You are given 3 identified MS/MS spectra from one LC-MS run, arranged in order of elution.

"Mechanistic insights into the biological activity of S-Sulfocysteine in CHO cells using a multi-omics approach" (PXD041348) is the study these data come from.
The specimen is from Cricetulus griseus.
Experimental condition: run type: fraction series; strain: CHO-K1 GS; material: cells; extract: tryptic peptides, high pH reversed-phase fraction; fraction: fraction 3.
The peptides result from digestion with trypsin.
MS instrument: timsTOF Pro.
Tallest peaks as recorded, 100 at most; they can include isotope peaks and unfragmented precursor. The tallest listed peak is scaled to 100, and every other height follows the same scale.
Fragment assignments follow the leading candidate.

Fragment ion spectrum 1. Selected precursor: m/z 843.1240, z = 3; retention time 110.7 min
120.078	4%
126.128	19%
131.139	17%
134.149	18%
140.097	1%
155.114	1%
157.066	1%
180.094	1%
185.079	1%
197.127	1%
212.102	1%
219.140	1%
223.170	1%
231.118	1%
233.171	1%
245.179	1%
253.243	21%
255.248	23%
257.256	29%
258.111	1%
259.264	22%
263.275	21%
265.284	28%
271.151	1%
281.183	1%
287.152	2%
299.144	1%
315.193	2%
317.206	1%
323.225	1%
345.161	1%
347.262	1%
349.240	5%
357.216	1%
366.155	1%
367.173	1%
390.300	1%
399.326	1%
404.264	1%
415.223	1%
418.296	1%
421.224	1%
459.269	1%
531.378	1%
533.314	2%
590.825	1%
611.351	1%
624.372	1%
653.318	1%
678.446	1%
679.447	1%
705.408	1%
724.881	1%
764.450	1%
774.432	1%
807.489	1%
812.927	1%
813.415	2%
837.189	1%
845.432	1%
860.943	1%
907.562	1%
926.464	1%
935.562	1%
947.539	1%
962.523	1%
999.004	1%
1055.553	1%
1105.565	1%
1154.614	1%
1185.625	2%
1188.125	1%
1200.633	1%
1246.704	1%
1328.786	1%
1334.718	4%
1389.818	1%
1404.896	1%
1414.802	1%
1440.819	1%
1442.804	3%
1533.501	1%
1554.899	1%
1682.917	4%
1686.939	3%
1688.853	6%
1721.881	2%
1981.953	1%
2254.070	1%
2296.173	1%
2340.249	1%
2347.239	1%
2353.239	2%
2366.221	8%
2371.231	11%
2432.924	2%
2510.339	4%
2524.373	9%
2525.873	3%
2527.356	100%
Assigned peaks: 533.314 y6^2, 590.825 y7^2, 1334.718 y9, 724.881 y10^2, 860.943 y14^2, 999.004 y16^2, 418.296 b1, 531.378 b2, 678.446 b3, 807.489 b4, 2353.239 b17, 390.300 a1, 2527.356 prec, 120.078 Imm-F, 126.128 tag reporter, 131.139 tag reporter, 134.149 tag reporter
Possible peptides: {"(+304.21)-LLFEGAGSNPGDK(+304.21)TLEDR": 0.90}

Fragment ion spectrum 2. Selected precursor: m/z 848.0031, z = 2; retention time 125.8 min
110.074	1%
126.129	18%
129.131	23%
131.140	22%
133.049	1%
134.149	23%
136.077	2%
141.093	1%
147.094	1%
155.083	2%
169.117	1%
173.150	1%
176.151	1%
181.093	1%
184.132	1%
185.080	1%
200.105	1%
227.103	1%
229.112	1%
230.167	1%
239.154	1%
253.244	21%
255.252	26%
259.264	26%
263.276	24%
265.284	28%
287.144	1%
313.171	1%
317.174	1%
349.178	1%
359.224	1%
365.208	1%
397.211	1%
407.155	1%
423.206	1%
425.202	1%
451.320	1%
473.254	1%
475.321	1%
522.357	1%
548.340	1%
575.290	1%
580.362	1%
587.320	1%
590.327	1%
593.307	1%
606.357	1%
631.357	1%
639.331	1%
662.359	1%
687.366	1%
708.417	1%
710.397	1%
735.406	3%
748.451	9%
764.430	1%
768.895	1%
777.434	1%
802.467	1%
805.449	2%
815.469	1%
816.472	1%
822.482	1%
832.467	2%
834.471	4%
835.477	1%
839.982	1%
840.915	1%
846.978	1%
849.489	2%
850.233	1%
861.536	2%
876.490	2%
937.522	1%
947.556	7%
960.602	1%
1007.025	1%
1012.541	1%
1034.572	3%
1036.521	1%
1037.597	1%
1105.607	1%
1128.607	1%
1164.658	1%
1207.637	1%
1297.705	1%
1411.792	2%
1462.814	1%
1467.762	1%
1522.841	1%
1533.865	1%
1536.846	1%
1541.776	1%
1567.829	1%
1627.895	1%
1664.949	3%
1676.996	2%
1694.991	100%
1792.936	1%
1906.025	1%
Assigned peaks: 451.320 y1, 522.357 y2, 748.451 y4, 861.536 y5, 960.602 y6, 475.321 b2, 606.357 b3, 735.406 b4, 834.471 b5, 947.556 b6, 1694.991 prec, 126.129 tag reporter, 129.131 tag reporter, 131.140 tag reporter, 134.149 tag reporter, 835.477 b5+i
Possible peptides: {"(+304.21)-GLMEVLPEAK(+304.21)": 0.90}

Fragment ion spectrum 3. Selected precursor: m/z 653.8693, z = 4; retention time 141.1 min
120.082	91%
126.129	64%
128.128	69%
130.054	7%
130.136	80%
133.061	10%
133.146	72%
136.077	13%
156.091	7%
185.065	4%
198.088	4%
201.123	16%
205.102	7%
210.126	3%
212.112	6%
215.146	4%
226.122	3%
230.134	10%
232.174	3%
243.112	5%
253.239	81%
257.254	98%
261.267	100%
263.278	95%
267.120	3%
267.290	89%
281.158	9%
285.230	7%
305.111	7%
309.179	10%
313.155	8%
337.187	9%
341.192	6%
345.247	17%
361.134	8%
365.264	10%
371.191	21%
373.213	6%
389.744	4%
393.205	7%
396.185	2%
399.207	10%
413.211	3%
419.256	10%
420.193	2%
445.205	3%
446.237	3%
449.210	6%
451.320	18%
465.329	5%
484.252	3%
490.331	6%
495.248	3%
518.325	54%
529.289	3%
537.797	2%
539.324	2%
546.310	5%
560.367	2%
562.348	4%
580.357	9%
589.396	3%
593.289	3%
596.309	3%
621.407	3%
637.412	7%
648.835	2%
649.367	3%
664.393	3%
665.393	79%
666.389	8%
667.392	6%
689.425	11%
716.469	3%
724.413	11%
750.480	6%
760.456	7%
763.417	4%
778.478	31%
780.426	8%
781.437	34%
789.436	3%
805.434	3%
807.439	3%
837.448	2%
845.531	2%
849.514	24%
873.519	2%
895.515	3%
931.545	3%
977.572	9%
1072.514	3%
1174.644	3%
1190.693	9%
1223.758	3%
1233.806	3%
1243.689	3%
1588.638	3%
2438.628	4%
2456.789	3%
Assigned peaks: 451.320 y1, 580.357 y2, 724.413 y4, 781.437 y5, 419.256 b1, 518.325 b2, 665.393 b3, 778.478 b4, 849.514 b5, 977.572 b6, 1190.693 b8, 562.348 y2-H2O, 490.331 a2, 750.480 a4, 649.367 prec-H2O^4, 371.191 int LQE, 413.211 int AQNV, 120.082 Imm-F, 126.129 tag reporter, 128.128 tag reporter, 130.136 tag reporter, 133.146 tag reporter
Possible peptides: {"(+304.21)-NVFIAQNVASLQELGGSEK(+304.21)": 0.99}